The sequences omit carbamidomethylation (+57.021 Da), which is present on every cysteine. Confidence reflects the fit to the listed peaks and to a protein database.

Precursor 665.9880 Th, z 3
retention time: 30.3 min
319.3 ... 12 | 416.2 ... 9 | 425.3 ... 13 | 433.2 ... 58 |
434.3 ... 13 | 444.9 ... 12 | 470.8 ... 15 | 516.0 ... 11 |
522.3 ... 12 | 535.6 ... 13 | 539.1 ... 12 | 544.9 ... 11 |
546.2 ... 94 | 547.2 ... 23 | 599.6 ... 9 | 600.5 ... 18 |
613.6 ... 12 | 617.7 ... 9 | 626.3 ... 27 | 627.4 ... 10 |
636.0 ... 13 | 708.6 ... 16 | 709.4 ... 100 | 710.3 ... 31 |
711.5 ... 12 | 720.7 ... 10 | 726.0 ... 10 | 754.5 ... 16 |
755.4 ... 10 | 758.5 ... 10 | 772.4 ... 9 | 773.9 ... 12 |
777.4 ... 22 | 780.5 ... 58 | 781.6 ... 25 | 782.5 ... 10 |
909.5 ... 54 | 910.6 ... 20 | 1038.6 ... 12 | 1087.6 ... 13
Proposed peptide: EANKNSKWEEAYINSGR - confident, 99%
Cleavages seen: 10 of 16 | Taxon: Sus scrofa | Order taken from the database: E1-K4, S6-K7, S15-R17
Fragment assignments:
319.3 y3
425.3 b4-H2O
433.2 y4
434.3 y4 iso1
470.8 b8-H2O 2+
522.3 b13 3+
535.6 b9-H2O 2+
546.2 y5
547.2 y5 iso1
626.3 b6-H2O
709.4 y6
710.3 y6 iso1
720.7 y12 2+
726.0 b12 2+
754.5 b7-H2O
772.4 b7
777.4 y13 2+
780.5 y7
781.6 y7 iso1
909.5 y8
910.6 y8 iso1
1038.6 y9
1087.6 b9

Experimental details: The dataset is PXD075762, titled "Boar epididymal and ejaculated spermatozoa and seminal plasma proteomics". The analysed material came from Sus scrofa domesticus. SDS protein extraction, SDS-PAGE (4-20%) cut into 20 bands, in-gel digestion, C18 zip-tip cleanup; nanoLC (PepMap C18 50 cm, 90 min gradient) on LTQ Orbitrap Velos, positive DDA top-20 CID. Sample conditions: strain: Pietrain; material: epididymal spermatozoa; health: mature fertile; fraction: gel band 15; extract: SDS extraction, SDS-PAGE in-gel tryptic digest. Proteins were proteolysed with trypsin. Instrument and fragmentation method: LTQ Orbitrap Velos, CID. MS2 resolution: low (0.5 m/z tolerance).